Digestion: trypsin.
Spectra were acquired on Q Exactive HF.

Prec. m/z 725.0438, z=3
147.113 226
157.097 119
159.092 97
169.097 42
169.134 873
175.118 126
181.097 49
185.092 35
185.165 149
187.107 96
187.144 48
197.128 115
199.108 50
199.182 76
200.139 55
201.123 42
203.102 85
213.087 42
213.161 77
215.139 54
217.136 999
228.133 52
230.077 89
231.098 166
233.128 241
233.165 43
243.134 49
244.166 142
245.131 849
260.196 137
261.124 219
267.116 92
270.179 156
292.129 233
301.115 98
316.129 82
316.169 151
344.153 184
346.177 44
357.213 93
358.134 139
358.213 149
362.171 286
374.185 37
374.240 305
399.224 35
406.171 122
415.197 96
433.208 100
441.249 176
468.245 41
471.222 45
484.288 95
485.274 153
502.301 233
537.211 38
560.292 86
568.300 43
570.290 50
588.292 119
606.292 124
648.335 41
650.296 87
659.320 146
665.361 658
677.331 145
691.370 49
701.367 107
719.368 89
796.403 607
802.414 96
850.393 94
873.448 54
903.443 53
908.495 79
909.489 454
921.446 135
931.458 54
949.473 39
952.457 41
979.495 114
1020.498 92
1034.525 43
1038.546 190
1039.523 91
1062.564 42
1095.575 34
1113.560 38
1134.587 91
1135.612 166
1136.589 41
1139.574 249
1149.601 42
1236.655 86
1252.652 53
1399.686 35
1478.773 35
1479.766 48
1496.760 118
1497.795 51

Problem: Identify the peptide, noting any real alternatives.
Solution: LMAPYTPFLTELMYQNLK
Confidence in the match: almost certain, 99%

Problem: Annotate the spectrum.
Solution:
147.113  y1
260.196  y2
374.240  y3
502.301  y4
665.361  y5
796.403  y6
909.489  y7
1139.574  y9
570.290  y9^2
1252.652  y10
1496.760  y12
245.131  b2
316.169  b3
677.331  b6
921.446  b8
1034.525  b9
357.213  y3-NH3
484.288  y4-H2O
485.274  y4-NH3
648.335  y5-NH3
1020.498  y8-H2O
691.370  y11-H2O^2
1478.773  y12-H2O
1479.766  y12-NH3
659.320  b6-H2O
903.443  b8-H2O
217.136  a2
719.368  precursor-NH3^3
169.097  internal AP
181.097  internal TP-H2O
187.144  internal LT-CO
197.128  internal LT-H2O
199.108  internal TP
200.139  internal NL-CO
203.102  internal TE-CO
213.087  internal TE-H2O
215.139  internal LT
228.133  internal NL
231.098  internal TE
233.128  internal PY-CO
243.134  internal EL
261.124  internal PY
292.129  internal YQ
346.177  internal TPF
358.213  internal PFL
362.171  internal PYT
406.171  internal YQN
433.208  internal APYT
537.211  internal MYQN
606.292  internal PYTPF

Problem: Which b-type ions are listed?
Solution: b2, b3, b6, b8 and b9.

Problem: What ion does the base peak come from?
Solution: The peak at m/z 217.136 is the ion a2, which here means the first 2 residues (LM), charge 1+, minus CO.